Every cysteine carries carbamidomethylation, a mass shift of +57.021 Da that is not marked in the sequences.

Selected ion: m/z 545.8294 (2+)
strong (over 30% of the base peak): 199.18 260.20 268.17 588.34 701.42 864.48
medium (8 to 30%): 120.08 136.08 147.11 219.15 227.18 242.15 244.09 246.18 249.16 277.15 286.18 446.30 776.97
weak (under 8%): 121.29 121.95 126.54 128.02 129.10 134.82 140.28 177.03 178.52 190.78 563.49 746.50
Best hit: LLYIINDVK
Assignment confidence: 0.98
Mods: none; Molecular formula: C52H87N11O14; Precursor error: +0.8 ppm; Bonds covered: 5 of 8; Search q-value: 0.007; Measured neutral mass: 1089.644 Da
Peak identities: 147.11 y1 +K; 246.18 y2 +V; 588.34 y5 +IND; 701.42 y6 +I; 864.48 y7 +Y; 227.18 b2 +LL; 129.10 y1-H2O; 199.18 a2; 249.16 int(LY-CO); 277.15 int(LY); 136.08 imm(Y)

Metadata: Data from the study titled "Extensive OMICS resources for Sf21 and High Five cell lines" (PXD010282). The study covers Spodoptera frugiperda and Trichoplusia ni. Conditions of this sample: strain: High Five; material: cells; extract: tryptic peptides, high pH reversed-phase prefractionated; method: MaxQuant Andromeda peak list, HCD FTMS. Enzyme: trypsin. Multiply charged fragments may be listed at their singly charged m/z, since the data were charge-deconvoluted.